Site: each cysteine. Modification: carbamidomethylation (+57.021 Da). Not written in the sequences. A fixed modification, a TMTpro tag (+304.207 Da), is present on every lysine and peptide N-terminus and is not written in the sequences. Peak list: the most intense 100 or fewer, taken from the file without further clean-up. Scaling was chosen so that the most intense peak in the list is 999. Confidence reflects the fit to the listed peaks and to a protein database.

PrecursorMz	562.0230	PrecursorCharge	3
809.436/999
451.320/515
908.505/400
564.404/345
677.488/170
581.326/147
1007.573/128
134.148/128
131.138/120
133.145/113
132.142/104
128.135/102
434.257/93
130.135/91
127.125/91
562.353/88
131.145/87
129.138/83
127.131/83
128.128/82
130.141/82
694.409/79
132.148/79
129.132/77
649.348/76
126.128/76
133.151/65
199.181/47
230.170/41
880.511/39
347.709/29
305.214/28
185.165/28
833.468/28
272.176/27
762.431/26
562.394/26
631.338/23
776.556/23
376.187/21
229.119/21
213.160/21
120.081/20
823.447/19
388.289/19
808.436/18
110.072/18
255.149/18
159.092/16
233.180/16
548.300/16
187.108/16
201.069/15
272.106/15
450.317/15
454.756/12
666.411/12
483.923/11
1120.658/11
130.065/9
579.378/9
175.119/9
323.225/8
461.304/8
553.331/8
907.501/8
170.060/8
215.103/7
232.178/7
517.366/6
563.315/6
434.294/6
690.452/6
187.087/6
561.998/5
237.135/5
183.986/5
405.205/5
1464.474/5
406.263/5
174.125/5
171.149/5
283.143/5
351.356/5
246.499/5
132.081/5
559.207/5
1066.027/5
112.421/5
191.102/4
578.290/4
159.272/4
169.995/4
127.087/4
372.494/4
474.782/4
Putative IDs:
  EFLDVVLIK, 99%
Formula: C68[13C]14H136N12[15N]4O20 | Monoisotopic mass: 1683.0468 Da | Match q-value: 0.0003 | Source protein: StAR-related lipid transfer protein 5 (STARD5, A0A9F2WHW0) | Location: 112-120 | Protein's organism: Python bivittatus
Fragment matches:
ion	m/z
y1	451.320
y2	564.404
y3	677.488
y4	776.556
b1	434.257
b2	581.326
b3	694.409
b4	809.436
b5	908.505
b6	1007.573
b7	1120.658
y1-NH3	434.294
a1	406.263
a2	553.331
a3	666.411
a5	880.511
VL-CO internal	185.165
DV-CO internal	187.108
VL internal	213.160
DV internal	215.103
LD internal	229.119
FLD internal	376.187
immonium F	120.081
cleaved tag	305.214
reporter ion	126.128
reporter ion	127.125
reporter ion	127.131
reporter ion	128.128
reporter ion	128.135
reporter ion	129.132
reporter ion	129.138
reporter ion	130.135
reporter ion	130.141
reporter ion	131.138
reporter ion	131.145
reporter ion	132.142
reporter ion	132.148
reporter ion	133.145
reporter ion	133.151
reporter ion	134.148

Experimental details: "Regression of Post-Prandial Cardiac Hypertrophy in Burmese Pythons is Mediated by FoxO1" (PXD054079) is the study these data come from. Material from Python bivittatus was analysed. Conditions of this sample: material: heart ventricle tissue; mixed: pooled feeding timepoints (TMT multiplex). Protease used: trypsin. Data were collected on Q Exactive HF-X. Where isotope peaks gave a fragment's charge, it was converted to its singly charged m/z.